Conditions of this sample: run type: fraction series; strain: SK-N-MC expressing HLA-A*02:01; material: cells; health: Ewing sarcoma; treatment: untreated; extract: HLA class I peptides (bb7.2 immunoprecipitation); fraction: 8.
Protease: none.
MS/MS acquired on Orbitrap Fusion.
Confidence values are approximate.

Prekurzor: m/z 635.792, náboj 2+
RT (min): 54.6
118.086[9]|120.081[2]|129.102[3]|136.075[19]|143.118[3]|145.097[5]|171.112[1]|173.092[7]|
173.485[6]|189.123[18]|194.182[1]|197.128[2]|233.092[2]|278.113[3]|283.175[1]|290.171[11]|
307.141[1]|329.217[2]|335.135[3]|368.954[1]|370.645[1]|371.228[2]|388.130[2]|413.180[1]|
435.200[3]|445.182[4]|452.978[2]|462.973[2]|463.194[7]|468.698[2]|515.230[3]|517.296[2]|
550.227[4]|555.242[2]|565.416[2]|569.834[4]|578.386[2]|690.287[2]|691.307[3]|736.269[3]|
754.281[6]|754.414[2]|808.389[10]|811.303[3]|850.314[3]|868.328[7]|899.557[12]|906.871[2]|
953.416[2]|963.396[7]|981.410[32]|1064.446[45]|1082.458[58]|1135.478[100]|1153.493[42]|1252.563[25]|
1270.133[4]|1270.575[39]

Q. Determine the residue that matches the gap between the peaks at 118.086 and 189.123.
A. Gap of 71.037 observed, consistent with residue mass 71.037 for alanine (A).

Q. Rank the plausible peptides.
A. GGYGGASGM[Oxidation]GGITAV (99%)

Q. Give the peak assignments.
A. 1135.478 = b14-H2O, 1082.458 = b13, 1064.446 = b13-H2O, 1153.493 = b14, 1270.575 = prec, 981.410 = b12, 136.075 = imm(Y), 189.123 = y2, 290.171 = y3, 808.389 = y9, 118.086 = y1, 463.194 = b6, 173.092 = internal TA, 963.396 = b12-H2O, 868.328 = b11, 754.281 = b9, 145.097 = internal TA-CO, 550.227 = b7, 445.182 = b6-H2O, 736.269 = b9-H2O, 850.314 = b11-H2O, 278.113 = b3, 335.135 = b4, 811.303 = b10, 435.200 = a6, 517.296 = y6, 953.416 = a12, 690.287 = b9-CH4SO, 307.141 = a4, 171.112 = y2-H2O

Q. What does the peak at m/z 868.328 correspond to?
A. The ion observed at m/z 868.328 is b11. It represents the first 11 residues (GGYGGASGMGG), charge 1+.

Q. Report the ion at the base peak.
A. The signal at m/z 1135.478 corresponds to b14-H2O, namely the first 14 residues (GGYGGASGMGGITA), charge 1+ after loss of water.

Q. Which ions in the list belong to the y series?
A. y1, y2, y3, y6 and y9.